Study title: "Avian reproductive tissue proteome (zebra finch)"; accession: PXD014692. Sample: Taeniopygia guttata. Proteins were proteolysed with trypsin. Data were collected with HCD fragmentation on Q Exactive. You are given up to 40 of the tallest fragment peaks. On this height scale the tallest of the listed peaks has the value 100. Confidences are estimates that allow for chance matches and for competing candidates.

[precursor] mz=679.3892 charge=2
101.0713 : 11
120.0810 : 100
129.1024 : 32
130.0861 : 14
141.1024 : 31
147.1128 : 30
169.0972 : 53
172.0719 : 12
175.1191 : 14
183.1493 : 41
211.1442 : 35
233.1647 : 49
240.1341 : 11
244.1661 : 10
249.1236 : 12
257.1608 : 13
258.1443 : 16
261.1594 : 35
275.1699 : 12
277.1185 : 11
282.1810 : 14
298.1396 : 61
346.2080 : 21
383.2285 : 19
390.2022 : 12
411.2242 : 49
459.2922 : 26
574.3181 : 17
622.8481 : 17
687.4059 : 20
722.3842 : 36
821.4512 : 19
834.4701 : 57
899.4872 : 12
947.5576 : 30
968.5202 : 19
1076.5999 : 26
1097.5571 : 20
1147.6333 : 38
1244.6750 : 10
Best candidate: LPAEIFLDLAQK (0.99)
Modified residues: none
Elemental formula: C64H104N14O18
Monoisotopic mass: 1356.7653 Da
Error: -1.1 ppm
Matched intensity: 84%
Cleavages seen: 11 of 11
Neutral mass: 1356.764 Da
What each peak is: immonium Q (101.0713), immonium F (120.0810), y1-H2O (129.1024), y1-NH3 (130.0861), int. PA-CO (141.1024), y1 (147.1128), int. PA (169.0972), a2 (183.1493), b2 (211.1442), int. IF-CO (233.1647), y2-H2O (257.1608), y2-NH3 (258.1443), int. IF (261.1594), y2 (275.1699), b3 (282.1810), int. PAE (298.1396), y3 (346.2080), a4 (383.2285), int. EIF (390.2022), b4 (411.2242), y4 (459.2922), y5 (574.3181), y11²⁺ (622.8481), y6 (687.4059), y7 (834.4701), b8 (899.4872), y8 (947.5576), y9 (1076.5999), y10 (1147.6333)